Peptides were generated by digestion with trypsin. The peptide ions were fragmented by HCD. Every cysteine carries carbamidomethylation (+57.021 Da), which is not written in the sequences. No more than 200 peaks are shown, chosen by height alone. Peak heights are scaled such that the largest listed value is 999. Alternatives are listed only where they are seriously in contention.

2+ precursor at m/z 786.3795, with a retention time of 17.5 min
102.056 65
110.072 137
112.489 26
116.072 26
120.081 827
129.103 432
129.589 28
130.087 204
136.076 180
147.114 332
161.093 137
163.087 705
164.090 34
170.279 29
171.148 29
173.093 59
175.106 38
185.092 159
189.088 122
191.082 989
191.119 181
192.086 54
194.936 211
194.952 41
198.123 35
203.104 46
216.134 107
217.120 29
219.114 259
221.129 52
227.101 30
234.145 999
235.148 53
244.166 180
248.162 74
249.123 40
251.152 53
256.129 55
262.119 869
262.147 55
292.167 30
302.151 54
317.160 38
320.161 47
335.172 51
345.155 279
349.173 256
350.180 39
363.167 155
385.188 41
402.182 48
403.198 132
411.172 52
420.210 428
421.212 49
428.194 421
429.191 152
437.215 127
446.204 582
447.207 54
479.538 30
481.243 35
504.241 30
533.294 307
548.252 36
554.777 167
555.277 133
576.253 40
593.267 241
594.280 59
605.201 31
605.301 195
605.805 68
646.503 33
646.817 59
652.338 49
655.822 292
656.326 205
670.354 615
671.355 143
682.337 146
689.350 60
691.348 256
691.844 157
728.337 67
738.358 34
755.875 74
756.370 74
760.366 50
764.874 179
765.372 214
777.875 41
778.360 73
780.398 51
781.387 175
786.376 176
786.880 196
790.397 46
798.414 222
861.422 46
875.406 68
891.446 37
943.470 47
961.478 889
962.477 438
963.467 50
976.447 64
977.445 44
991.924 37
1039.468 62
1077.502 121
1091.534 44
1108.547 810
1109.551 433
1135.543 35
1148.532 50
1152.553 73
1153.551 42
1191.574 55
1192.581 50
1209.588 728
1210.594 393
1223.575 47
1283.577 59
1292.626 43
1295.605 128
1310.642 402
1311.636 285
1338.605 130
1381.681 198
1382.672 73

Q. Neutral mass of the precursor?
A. 1570.744 Da, i.e. (m/z − 1.00728) × 2.

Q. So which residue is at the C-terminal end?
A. That is lysine (K).

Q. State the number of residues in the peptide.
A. 13 residues long.

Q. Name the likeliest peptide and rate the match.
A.
* [Carbamyl]-FATTFYQHLADSK (high, 99%)

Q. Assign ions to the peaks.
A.
147.114	y1
234.145	y2
349.173	y3
420.210	y4
533.294	y5
670.354	y6
798.414	y7
961.478	y8
481.243	y8 2+
1108.547	y9
554.777	y9 2+
1209.588	y10
605.301	y10 2+
1310.642	y11
655.822	y11 2+
1381.681	y12
691.348	y12 2+
191.082	b1
262.119	b2
363.167	b3
1039.468	b8
1152.553	b9
1338.605	b11
129.103	y1-H2O
130.087	y1-NH3
216.134	y2-H2O
217.120	y2-NH3
652.338	y6-H2O
780.398	y7-H2O
781.387	y7-NH3
943.470	y8-H2O
1191.574	y10-H2O
1292.626	y11-H2O
646.817	y11-H2O 2+
682.337	y12-H2O 2+
345.155	b3-H2O
446.204	b4-H2O
163.087	a1
335.172	a3
777.875	prec-NH3 2+
786.376	prec 2+
173.093	internal AT
175.106	internal TT-CO
185.092	internal TT-H2O
203.104	internal TT
221.129	internal TF-CO
249.123	internal TF
251.152	internal HL
421.212	internal ATTF
429.191	internal YQH
437.215	internal HLAD
110.072	imm H
120.081	imm F
136.076	imm Y
164.090	a1 iso1
192.086	b1 iso1
235.148	y2 iso1
350.180	y3 iso1
447.207	b4-H2O iso1
555.277	y9 2+ iso1
605.805	y10 2+ iso1
656.326	y11 2+ iso1
671.355	y6 iso1
691.844	y12 2+ iso1
786.880	prec 2+ iso1
962.477	y8 iso1
1109.551	y9 iso1
1153.551	b9 iso1
1192.581	y10-H2O iso1
1210.594	y10 iso1
1311.636	y11 iso1

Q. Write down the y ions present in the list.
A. y1, y2, y3, y4, y5, y6, y7, y8, y9, y10, y11 and y12.